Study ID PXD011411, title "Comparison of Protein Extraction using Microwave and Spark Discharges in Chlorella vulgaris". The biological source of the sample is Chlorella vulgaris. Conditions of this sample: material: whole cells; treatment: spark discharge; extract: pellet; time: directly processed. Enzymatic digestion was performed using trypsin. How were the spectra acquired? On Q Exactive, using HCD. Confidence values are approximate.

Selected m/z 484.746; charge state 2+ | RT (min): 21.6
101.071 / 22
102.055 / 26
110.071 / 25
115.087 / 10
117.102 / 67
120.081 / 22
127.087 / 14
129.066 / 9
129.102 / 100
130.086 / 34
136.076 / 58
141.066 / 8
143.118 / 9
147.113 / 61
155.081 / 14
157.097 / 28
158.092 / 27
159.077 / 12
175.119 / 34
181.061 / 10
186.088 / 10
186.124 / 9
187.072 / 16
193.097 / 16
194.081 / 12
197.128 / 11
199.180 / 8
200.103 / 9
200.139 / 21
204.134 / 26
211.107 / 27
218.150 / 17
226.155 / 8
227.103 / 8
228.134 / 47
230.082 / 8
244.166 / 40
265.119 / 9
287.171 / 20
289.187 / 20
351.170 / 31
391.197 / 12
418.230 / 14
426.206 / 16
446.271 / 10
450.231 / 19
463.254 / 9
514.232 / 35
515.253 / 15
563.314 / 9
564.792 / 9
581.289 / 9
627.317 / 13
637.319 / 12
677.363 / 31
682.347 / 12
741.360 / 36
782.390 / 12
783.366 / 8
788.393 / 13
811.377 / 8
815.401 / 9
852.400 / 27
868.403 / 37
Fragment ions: y1 +K = 147.113, y2 +G = 204.134, y3 +M[Oxidation] = 351.170, y4 +Y = 514.232, y5 +L = 627.317, y6 +N = 741.360, b2 +VQ = 228.134, y1-H2O = 129.102, y1-NH3 = 130.086, y2-H2O = 186.124, y3-CH4SO = 287.171, y4-CH4SO = 450.231, y6-CH4SO = 677.363, y7-NH3 = 852.400, b2-NH3 = 211.107, a2 = 200.139, int(NLY) = 391.197, imm(Q) = 101.071, imm(Y) = 136.076
Peptide: VQNLYM[Oxidation]GK - 99%
Elemental formula: C42H69N11O13S; Monoisotopic mass: 967.4797 Da; Intensity explained: 47%; Bond coverage: 6 of 7; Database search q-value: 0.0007; Protein: Uncharacterized protein (D9Q98_000644, A0A9D4TYR7); Organism: Chlorella vulgaris; Order not fixed by the main ion series: V1-Q2